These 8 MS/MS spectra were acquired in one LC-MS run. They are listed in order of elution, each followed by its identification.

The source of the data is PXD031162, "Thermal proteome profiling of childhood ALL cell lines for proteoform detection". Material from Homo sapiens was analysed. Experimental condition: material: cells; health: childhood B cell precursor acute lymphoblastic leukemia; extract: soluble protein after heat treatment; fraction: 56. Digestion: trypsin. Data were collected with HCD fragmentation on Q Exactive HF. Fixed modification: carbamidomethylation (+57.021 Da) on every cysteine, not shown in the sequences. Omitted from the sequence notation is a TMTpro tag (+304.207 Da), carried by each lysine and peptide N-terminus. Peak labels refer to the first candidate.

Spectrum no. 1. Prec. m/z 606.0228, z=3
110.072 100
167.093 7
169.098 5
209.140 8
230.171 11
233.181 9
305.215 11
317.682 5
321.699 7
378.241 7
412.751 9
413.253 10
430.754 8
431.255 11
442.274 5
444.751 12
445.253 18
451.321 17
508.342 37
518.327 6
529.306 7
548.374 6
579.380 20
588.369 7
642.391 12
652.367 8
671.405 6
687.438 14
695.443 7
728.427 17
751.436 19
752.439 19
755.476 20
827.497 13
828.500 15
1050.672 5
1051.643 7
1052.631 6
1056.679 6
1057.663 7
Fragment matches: 110.072 is imm. H, 508.342 is y2, 752.439 is b4 iso1, 751.436 is b4, 445.253 is b5^2 iso1, 451.321 is y1, 728.427 is y4, 828.500 is y5 iso1, 687.438 is b4-64, 827.497 is y5, 444.751 is b5^2, 305.215 is tag ion, 652.367 is b3, 588.369 is b3-64, 671.405 is y3
Top hit: M[Oxidation]LSVHVVGYGK at M+2
Reliability: confident
PTMs: oxidation on M1 | Calculated mass: 1813.0417 Da | Bond coverage: 8 of 10

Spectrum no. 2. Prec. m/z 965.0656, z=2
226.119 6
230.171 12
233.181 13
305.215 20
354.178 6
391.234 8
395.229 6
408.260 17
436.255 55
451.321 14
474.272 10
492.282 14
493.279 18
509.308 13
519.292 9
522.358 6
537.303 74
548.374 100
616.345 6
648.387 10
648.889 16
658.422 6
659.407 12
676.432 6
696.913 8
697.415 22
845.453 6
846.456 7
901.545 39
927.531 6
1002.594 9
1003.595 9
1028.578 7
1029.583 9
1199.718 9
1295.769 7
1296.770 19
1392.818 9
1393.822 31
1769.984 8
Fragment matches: 548.374 is y2, 537.303 is b2, 436.255 is b1, 901.545 is y5, 305.215 is tag ion, 408.260 is a1, 648.889 is y9^2 iso1, 492.282 is int(PPPVT), 451.321 is y1, 509.308 is a2, 659.407 is y3-17, 648.387 is y9^2, 519.292 is b2-18, 1003.595 is y6 iso1, 1002.594 is y6, 1392.818 is y10, 391.234 is int(PPPV), 696.913 is y10^2, 1295.769 is y9, 1028.578 is b7, 354.178 is int(PQQ), 226.119 is int(PQ), 927.531 is b6, 676.432 is y3, 658.422 is y3-18, 395.229 is int(PPVT), 616.345 is b3-18
Top hit: MTPPPVTPQQPK
Reliability: confident
PTMs: only the fixed ones | Calculated mass: 1928.1050 Da | Bond coverage: 8 of 11

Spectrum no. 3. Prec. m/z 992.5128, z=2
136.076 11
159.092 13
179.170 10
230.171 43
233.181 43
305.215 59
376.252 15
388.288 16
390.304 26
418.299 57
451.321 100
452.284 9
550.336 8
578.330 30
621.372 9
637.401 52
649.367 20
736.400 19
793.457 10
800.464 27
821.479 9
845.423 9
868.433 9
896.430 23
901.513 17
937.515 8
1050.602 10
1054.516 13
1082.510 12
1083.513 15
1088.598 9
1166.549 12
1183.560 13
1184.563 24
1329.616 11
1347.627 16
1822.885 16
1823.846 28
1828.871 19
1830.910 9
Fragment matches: 451.321 is y1, 305.215 is tag ion, 418.299 is b1, 637.401 is y2, 578.330 is b2, 800.464 is y3, 390.304 is a1, 1184.563 is b7 iso1, 896.430 is b5, 649.367 is b3, 736.400 is b4, 901.513 is y4, 1083.513 is b6 iso1, 1183.560 is b7, 159.092 is imm. W, 1054.516 is a6, 1082.510 is b6, 136.076 is imm. Y, 621.372 is a3, 868.433 is a5, 550.336 is a2
Top hit: LCASCWTYWK at M+1
Reliability: confident
PTMs: only the fixed ones | Calculated mass: 1982.0040 Da | Bond coverage: 9 of 9

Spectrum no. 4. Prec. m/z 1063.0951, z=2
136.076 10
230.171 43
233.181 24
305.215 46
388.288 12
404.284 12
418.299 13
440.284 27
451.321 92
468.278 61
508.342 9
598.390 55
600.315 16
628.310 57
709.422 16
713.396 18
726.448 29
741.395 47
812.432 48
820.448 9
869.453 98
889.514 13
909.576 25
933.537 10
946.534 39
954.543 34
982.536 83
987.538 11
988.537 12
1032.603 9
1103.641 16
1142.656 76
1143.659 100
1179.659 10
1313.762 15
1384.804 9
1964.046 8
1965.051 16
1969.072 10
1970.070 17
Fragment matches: 1143.659 is y7 iso1, 869.453 is b5, 451.321 is y1, 982.536 is b6, 1142.656 is y7, 468.278 is b1, 628.310 is b2, 598.390 is y2, 812.432 is b4, 741.395 is b3, 305.215 is tag ion, 946.534 is y5, 954.543 is a6, 726.448 is y3, 440.284 is a1, 713.396 is a3, 709.422 is y3-17, 600.315 is a2, 889.514 is y4, 136.076 is imm. Y, 820.448 is y12-17^2
Top hit: YCLAGLPVGYQFK at M+1
Reliability: confident
PTMs: only the fixed ones | Calculated mass: 2123.1735 Da | Bond coverage: 11 of 12

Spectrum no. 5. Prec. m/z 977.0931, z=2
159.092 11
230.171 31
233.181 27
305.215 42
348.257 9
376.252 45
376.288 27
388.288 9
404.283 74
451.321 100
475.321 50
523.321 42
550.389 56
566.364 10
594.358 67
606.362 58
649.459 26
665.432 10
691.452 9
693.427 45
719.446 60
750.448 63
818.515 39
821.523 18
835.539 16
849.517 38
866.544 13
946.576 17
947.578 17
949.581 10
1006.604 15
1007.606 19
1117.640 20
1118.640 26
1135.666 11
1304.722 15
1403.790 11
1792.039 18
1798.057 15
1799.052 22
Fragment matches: 451.321 is y1, 404.283 is b1, 719.446 is b4, 606.362 is b3, 550.389 is y2, 475.321 is b2, 305.215 is tag ion, 818.515 is b5, 376.288 is a1, 1118.640 is b8 iso1, 649.459 is y3, 1117.640 is b8, 1007.606 is y6 iso1, 947.578 is b6 iso1, 946.576 is b6, 835.539 is y4, 1006.604 is y6, 159.092 is imm. W, 949.581 is y5, 691.452 is a4
Top hit: VAMLVQGNWVVK at M+1
Reliability: confident
PTMs: only the fixed ones | Calculated mass: 1951.1574 Da | Bond coverage: 11 of 11

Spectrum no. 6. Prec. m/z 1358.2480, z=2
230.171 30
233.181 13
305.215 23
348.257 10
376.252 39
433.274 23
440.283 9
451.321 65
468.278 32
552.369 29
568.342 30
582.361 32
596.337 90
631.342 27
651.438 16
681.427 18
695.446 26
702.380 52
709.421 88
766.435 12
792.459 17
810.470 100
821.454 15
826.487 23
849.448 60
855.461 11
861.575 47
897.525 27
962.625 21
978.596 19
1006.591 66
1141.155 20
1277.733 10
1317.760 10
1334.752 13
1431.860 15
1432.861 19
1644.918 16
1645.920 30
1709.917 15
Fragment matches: 810.470 is b5, 596.337 is b3, 709.421 is b4, 1006.591 is b7, 451.321 is y1, 376.252 is b1, 582.361 is y2, 1645.920 is y14-64 iso1, 568.342 is a3, 897.525 is y5, 695.446 is y3, 433.274 is b2, 305.215 is tag ion, 826.487 is y4, 978.596 is a7, 681.427 is a4, 792.459 is b5-18, 1644.918 is y14-64, 1334.752 is y10-64, 1277.733 is y9-64, 348.257 is a1
Top hit: AGYITPVPGGVGPM[Oxidation]TVAMLMK at M+1
Reliability: fairly confident
PTMs: oxidation on M14 | Calculated mass: 2713.4866 Da | Bond coverage: 11 of 20

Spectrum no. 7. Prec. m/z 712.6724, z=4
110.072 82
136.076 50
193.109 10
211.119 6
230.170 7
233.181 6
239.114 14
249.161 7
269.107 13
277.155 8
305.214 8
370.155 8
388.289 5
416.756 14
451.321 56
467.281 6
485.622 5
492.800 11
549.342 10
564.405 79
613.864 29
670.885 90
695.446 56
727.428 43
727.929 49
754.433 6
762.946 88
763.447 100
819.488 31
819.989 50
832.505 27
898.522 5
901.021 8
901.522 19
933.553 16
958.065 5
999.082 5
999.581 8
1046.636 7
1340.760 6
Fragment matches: 763.447 is b11^2 iso1, 670.885 is b9^2, 762.946 is b11^2, 110.072 is imm. H, 564.405 is y2, 695.446 is y3, 451.321 is y1, 819.989 is b12^2 iso1, 136.076 is imm. Y, 727.929 is b10^2 iso1, 727.428 is b10^2, 819.488 is b12^2, 613.864 is b8^2, 832.505 is y4, 901.522 is b13^2 iso1, 933.553 is y5, 416.756 is y4^2, 239.114 is int(TH), 269.107 is int(HM), 492.800 is b6^2, 549.342 is b7^2, 277.155 is int(LY), 305.214 is tag ion, 370.155 is int(THM), 999.581 is b15-17^2, 901.021 is b13^2, 1046.636 is y6, 249.161 is int(LY-28), 211.119 is int(TH-28), 1340.760 is b9, 467.281 is y5^2, 754.433 is b11-17^2, 999.082 is b15-18^2
Top hit: RPNQALLENIALYLTHMLK at M+1
Reliability: confident
PTMs: only the fixed ones | Calculated mass: 2845.6497 Da | Bond coverage: 13 of 18

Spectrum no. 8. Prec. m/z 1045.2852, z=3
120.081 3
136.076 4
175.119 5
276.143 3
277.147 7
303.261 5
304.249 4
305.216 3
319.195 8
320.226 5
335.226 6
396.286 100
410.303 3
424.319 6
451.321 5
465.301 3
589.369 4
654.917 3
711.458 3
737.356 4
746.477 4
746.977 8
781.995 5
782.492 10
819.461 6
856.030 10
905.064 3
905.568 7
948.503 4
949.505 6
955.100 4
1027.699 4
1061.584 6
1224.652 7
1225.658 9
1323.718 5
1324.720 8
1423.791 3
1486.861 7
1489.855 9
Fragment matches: 782.492 is b11^2 iso1, 1225.658 is y10 iso1, 1324.720 is y11 iso1, 746.977 is b10^2 iso1, 1224.652 is y10, 905.568 is b13^2 iso1, 819.461 is y7, 1061.584 is y9, 949.505 is y8 iso1, 781.995 is b11^2, 1323.718 is y11, 175.119 is y1, 948.503 is y8, 589.369 is y5, 136.076 is imm. Y, 746.477 is b10^2, 120.081 is imm. F, 905.064 is b13^2, 305.216 is tag ion
Top hit: FVLQRLVFLAAFVVYLETETLVTR at M+2
Reliability: fairly confident
PTMs: only the fixed ones | Calculated mass: 3130.8119 Da | Bond coverage: 9 of 23